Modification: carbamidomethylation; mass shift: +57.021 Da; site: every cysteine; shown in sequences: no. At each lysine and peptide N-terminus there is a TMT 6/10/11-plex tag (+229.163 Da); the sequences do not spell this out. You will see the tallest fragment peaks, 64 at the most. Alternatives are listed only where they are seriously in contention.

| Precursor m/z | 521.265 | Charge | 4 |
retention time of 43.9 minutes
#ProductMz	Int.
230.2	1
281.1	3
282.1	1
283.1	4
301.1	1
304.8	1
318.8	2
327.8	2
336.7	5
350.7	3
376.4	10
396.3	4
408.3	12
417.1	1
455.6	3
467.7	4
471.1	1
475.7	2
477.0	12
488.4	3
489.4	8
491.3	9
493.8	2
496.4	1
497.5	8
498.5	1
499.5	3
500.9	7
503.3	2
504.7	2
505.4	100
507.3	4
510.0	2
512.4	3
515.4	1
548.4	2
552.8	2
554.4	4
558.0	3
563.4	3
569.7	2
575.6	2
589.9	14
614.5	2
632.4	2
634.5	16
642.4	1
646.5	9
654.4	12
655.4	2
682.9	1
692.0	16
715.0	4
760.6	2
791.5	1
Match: VSM[Oxidation]HDYEALHYDK
Reliability: 99%
Intensity explained: 42%; Protein: Diacylglycerol kinase zeta (DGKZ, Q13574); Protein positions: 651-663; Organism: Homo sapiens; Precursor neutral mass: 2081.031 Da
Peaks accounted for: 634.5 -> y8++, 692.0 -> y9++, 589.9 -> b8++, 408.3 -> b5++, 654.4 -> y3, 477.0 -> b10+++, 376.4 -> y1, 491.3 -> y2, 646.5 -> b9++, 396.3 -> y4++, 715.0 -> b10++, 554.4 -> b7++, 488.4 -> y6++, 350.7 -> b4++, 563.4 -> b3, 327.8 -> y3++, 760.6 -> y10++, 552.8 -> y7++, 655.4 -> y3 13C

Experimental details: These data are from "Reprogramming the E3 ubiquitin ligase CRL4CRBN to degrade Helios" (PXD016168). This sample is of Homo sapiens origin. Experimental condition: run type: fraction series; strain: Jurkat; material: cells; health: T-cell acute lymphoblastic leukemia cell line; time: 4 hours; tmt channels: vehicle (DMSO) x3, ALV1 1 µM, ALV2 1 µM; fraction: 16. Proteolysis was carried out with trypsin. The peptide ions were fragmented by CID; the mass spectrometer was Orbitrap Fusion Lumos. Expect fragment mass errors of up to 0.5 m/z.